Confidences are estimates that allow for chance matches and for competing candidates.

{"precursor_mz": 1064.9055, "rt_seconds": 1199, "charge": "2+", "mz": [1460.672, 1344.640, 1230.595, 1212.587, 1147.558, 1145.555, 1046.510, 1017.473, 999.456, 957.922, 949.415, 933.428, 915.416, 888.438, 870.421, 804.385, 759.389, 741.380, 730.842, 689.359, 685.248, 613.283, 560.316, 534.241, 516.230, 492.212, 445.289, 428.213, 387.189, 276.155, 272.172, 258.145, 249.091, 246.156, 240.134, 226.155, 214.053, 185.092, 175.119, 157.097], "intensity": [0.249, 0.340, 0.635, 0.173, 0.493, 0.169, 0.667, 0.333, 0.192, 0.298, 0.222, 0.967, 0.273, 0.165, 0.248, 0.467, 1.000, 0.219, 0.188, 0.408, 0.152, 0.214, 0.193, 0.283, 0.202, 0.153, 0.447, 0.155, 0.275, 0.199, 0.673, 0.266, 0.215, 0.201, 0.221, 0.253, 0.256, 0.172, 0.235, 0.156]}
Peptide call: ESS(ph)DSTNT(ph)TIEDEDAKAR [0.35] / ES(ph)SDSTNT(ph)TIEDEDAKAR [0.30] / ESSDS(ph)TNT(ph)TIEDEDAKAR [0.20]
Measured neutral mass: 2127.796 Da
Annotation (top candidate):
y1 175.12
y2 246.16
y4 445.29
y5 560.32
y6 689.36
y7 804.39
y8-H2O 915.42
y8 933.43
y9 1046.51
y10 1147.56
y11-H3PO4 1230.60
y12-H3PO4 1344.64

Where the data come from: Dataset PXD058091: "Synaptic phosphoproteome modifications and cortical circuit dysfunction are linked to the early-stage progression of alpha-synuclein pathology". Material from Mus musculus was analysed. Cortex homogenized in ammonium bicarbonate with inhibitors, acetone precipitated, reduced/alkylated (iodoethanol), barocycler trypsin digestion, C18 desalting, PolyMAC phosphopeptide enrichment; nanoLC C18 160-min gradient, Orbitrap Fusion Lumos DDA HCD. Recorded for this sample: strain: C57; material: sensorimotor cortex homogenate; treatment: monomeric alpha-synuclein (control); time: 3 months post-injection; extract: phosphopeptide enrichment (PolyMAC). Proteolysis: trypsin. The peptide ions were fragmented by HCD; the mass spectrometer was Orbitrap Fusion Lumos.